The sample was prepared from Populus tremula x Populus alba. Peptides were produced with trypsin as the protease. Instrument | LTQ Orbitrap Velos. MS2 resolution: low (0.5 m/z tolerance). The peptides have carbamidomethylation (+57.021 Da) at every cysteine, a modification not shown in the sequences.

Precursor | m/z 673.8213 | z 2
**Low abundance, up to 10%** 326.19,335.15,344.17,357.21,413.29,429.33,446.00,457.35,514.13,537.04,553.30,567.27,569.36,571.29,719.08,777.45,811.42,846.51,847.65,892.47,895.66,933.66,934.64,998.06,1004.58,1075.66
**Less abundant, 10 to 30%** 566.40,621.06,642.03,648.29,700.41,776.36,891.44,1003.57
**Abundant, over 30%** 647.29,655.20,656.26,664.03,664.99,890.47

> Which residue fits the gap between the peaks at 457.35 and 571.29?
A difference of 113.94 is observed; it matches asparagine (N), residue mass 114.04.

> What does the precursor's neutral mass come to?
From (m/z − 1.00728) × 2 we get 1345.628 Da.

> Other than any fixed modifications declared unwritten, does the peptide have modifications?
None.

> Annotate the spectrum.
y5 (647.29), y7 (890.47), y5+i (648.29), y8 (1003.57), b6 (700.41), y7+i (891.44), y6 (776.36), b5 (571.29), b4 (457.35), b3 (344.17), y6+i (777.45), y2 (335.15), y8+i (1004.58), b3-H2O (326.19), b5-H2O (553.30), a4 (429.33)

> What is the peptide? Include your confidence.
1. LTEINEPSQCR - almost certain, 99%